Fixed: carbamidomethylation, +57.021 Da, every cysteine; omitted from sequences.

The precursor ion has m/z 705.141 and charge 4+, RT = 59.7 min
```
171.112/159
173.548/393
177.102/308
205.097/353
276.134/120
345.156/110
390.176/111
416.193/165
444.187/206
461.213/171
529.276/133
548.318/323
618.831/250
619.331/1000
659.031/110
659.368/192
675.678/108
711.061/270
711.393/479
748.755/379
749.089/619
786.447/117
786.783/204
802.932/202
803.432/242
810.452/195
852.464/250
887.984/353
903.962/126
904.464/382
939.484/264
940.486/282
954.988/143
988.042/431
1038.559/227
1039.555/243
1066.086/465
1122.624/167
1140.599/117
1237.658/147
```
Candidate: none found
Observed mass: 2816.535 Da

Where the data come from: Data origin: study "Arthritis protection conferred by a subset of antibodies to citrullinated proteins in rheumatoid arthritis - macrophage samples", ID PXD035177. Origin (species): Mus musculus. Experimental condition: material: macrophage protein extract; treatment: LPS stimulation overnight; dose: 500 ng/ml LPS; extract: immunoprecipitation with biotinylated monoclonal antibody. For digestion, trypsin was used. Which instrument and fragmentation? Orbitrap Fusion Lumos and HCD.